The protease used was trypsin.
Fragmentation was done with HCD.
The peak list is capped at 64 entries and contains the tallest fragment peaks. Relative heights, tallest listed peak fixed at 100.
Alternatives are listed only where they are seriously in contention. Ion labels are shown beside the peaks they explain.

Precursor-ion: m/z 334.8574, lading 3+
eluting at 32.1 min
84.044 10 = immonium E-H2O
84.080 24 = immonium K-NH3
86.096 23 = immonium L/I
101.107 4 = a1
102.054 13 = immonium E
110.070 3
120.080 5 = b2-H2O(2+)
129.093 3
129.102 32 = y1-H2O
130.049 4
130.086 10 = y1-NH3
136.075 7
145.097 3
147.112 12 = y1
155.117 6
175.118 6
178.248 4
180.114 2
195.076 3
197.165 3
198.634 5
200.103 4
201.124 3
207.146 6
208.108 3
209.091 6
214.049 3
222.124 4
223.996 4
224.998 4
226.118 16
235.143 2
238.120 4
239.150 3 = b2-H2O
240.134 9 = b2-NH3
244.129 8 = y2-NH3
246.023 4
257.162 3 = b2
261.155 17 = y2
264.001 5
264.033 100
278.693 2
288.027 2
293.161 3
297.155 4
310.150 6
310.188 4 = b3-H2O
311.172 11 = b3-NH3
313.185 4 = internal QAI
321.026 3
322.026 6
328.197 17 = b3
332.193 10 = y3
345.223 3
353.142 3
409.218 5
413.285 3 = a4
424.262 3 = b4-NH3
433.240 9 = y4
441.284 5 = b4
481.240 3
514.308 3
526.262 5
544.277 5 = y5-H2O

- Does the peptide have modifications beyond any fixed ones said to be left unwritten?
  No.

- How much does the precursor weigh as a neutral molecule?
  The calculation (m/z − 1.00728) × 3 returns 1001.550 Da.

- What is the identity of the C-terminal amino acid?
  That is lysine (K).

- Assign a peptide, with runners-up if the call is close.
  KQAIETANK, near certain

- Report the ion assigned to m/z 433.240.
  The ion y4 gives the peak at m/z 433.240; it corresponds to the last 4 residues (TANK), charge 1+.

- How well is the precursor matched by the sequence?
  Calculated m/z: 334.8575; error: -0.2 ppm.

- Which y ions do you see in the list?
  y1, y2, y3 and y4.

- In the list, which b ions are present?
  b2, b3 and b4.